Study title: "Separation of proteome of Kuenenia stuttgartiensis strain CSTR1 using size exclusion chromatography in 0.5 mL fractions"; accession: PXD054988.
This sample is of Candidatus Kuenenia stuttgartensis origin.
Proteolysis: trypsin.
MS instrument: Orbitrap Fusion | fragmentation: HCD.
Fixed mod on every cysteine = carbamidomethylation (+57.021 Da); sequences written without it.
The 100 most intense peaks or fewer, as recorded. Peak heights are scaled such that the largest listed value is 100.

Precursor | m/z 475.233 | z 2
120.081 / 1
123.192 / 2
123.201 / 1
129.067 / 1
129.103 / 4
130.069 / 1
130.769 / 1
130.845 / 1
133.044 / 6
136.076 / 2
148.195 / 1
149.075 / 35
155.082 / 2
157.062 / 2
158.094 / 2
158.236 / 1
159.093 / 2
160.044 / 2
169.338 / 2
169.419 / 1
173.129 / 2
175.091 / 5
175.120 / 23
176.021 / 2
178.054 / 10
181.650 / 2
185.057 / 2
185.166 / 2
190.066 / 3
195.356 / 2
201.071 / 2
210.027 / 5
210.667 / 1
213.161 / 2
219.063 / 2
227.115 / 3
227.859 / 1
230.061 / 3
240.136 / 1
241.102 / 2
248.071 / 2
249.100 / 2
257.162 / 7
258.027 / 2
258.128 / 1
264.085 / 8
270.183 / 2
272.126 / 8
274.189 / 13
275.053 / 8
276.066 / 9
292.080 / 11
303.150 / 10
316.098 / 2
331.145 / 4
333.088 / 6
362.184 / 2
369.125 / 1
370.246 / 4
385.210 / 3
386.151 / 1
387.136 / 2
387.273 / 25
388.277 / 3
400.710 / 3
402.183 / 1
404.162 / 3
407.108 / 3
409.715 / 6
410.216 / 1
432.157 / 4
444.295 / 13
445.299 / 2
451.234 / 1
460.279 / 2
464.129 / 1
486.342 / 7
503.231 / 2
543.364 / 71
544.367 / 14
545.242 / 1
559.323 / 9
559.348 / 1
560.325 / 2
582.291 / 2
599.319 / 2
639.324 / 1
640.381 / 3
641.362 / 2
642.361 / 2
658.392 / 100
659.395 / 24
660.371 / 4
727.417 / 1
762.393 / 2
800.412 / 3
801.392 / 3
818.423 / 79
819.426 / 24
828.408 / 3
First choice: MCDGVIVR
ID confidence: firm
Chemical formula: C38H68N12O12S2; Theoretical neutral mass: 948.4521 Da; Explained intensity: 70%; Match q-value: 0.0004; From protein: D-3-phosphoglycerate dehydrogenase (serA, Q1PZY1); Protein positions: 50-57; Species: Kuenenia stuttgartiensis; Precursor neutral mass: 948.451 Da
Fragment ions: 175.12: y1, 274.19: y2, 387.27: y3, 486.34: y4, 543.36: y5, 658.39: y6, 818.42: y7, 409.72: y7^2, 292.08: b2, 407.11: b3, 464.13: b4, 158.09: y1-NH3, 257.16: y2-NH3, 370.25: y3-NH3, 640.38: y6-H2O, 641.36: y6-NH3, 800.41: y7-H2O, 801.39: y7-NH3, 400.71: y7-H2O^2, 264.09: a2, 185.17: int. VI-CO, 213.16: int. VI, 248.07: int. CD-CO, 270.18: int. GVI, 272.13: int. DGV, 276.07: int. CD, 333.09: int. CDG, 385.21: int. DGVI, 432.16: int. CDGV, 133.04: imm. C(cam), 388.28: y3 13C, 410.22: y7^2 13C, 544.37: y5 13C, 659.40: y6 13C, 819.43: y7 13C